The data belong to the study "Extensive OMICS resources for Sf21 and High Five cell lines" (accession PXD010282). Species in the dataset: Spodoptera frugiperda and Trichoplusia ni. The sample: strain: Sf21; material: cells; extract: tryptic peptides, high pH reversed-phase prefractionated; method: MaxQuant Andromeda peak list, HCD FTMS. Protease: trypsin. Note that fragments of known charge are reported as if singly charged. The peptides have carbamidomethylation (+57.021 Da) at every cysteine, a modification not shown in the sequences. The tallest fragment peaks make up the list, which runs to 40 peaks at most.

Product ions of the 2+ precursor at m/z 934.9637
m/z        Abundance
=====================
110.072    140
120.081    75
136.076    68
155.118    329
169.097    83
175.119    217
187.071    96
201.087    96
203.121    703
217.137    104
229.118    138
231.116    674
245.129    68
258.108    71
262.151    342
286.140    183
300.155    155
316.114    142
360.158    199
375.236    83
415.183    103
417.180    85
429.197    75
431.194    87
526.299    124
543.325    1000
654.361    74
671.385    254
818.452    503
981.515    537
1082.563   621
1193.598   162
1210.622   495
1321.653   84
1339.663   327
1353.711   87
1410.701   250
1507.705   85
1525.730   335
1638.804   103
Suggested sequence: VMIDAEQTYFQPAISR 0.99
Molecular formula: C83H129N21O26S; Calculated mass: 1867.9138 Da; Explained intensity: 88%; Bond coverage: 13 of 15; Neutral mass: 1867.913 Da; Order not shown by the fragments: V1-M2, P12-A13
Assignments: 175.119 y1 +R | 262.151 y2 +S | 375.236 y3 +I | 543.325 y5 +PA | 671.385 y6 +Q | 818.452 y7 +F | 981.515 y8 +Y | 1082.563 y9 +T | 1210.622 y10 +Q | 1339.663 y11 +E | 1410.701 y12 +A | 1525.730 y13 +D | 1638.804 y14 +I | 231.116 b2 +VM | 526.299 y5-NH3 | 654.361 y6-NH3 | 1193.598 y10-NH3 | 1321.653 y11-H2O | 1507.705 y13-H2O | 203.121 a2 | 169.097 PA internal | 187.071 DA internal | 201.087 AE internal | 229.118 ID internal | 258.108 EQ internal | 300.155 IDA internal | 316.114 DAE internal | 360.158 MID internal | 429.197 IDAE internal | 431.194 MIDA internal | 120.081 imm(F) | 136.076 imm(Y)